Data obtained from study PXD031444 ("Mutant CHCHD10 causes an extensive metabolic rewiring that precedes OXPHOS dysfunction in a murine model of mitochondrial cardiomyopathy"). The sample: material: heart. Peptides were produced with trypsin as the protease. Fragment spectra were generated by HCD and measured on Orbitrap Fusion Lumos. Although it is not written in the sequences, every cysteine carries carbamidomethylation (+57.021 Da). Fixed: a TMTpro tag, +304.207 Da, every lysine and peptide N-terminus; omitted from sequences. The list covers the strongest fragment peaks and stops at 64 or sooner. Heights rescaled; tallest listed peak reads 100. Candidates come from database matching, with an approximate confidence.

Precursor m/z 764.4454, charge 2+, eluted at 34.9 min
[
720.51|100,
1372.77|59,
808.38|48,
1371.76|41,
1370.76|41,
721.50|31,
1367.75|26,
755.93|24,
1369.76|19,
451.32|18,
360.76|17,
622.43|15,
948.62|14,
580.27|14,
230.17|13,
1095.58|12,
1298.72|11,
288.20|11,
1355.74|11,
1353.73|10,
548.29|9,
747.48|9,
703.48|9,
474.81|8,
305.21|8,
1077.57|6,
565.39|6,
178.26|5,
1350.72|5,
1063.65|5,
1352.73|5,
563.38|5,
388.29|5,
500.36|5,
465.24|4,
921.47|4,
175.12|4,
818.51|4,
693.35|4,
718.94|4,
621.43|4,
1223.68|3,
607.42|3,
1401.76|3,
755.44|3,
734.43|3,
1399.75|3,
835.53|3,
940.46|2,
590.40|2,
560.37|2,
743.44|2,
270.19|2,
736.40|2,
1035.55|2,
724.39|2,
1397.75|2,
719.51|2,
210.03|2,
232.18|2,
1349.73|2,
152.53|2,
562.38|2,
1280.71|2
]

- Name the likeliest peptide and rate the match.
  CDIDIRK (prob. 99%)

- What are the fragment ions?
  720.51	y3
808.38	b4
755.93	prec-NH3²⁺
451.32	y1
948.62	y5
580.27	b2
703.48	y3-NH3
474.81	y5²⁺
305.21	intact tag
1077.57	b6
1063.65	y6
465.24	b1
921.47	b5
818.51	y4-NH3
693.35	b3
607.42	y2
755.44	prec-H2O²⁺
835.53	y4
590.40	y2-NH3

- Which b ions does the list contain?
  b1, b2, b3, b4, b5 and b6.

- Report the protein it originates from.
  Actin, alpha skeletal muscle (Acta1, P68134), residues 287 to 293 (shared; other genes: 4).

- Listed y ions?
  y1, y2, y3, y4, y5 and y6.

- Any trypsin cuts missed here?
  The sequence shows 1: after R6.